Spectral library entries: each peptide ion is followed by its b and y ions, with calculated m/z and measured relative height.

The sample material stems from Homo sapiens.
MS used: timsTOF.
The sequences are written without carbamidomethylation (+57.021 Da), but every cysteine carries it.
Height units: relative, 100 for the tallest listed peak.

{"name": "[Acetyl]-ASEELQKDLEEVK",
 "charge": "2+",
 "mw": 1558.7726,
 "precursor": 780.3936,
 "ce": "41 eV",
 "mz": [201.087, 246.181, 330.130, 375.224, 459.172, 504.266, 572.256, 617.350, 700.315, 732.377, 828.410, 860.472, 943.437, 988.531, 1056.521, 1101.615, 1185.563, 1230.658, 1314.606, 1359.700, 1413.674, 1446.732],
 "i": [6, 21, 30, 36, 100, 28, 52, 36, 10, 33, 2, 59, 28, 43, 4, 32, 15, 11, 13, 2, 4, 9],
 "ion": ["b2", "y2", "b3", "y3", "b4", "y4", "b5", "y5", "b6", "y6", "b7", "y7", "b8", "y8", "b9", "y9", "b10", "y10", "b11", "y11", "b12", "y12"]}

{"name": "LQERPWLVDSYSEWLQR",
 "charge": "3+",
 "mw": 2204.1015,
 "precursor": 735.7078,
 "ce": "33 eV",
 "mz": [511.793, 602.341, 731.383, 737.870, 818.416, 923.510, 982.487, 1068.511, 1137.605, 1183.538],
 "i": [84, 54, 33, 69, 75, 84, 40, 37, 100, 64],
 "ion": ["b8^2", "y4", "y5", "b12^2", "y6", "b7", "y15^2", "y8", "b9", "y9"]}

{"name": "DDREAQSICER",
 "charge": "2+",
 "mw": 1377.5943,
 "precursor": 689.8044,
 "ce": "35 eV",
 "mz": [387.162, 464.192, 516.205, 587.242, 664.308, 715.301, 792.367, 802.333, 863.404, 915.417, 992.447, 1075.447, 1204.490],
 "i": [23, 62, 33, 63, 100, 25, 28, 31, 6, 36, 30, 28, 47],
 "ion": ["b3", "y3", "b4", "b5", "y5", "b6", "y6", "b7", "y7", "b8", "y8", "b9", "b10"]}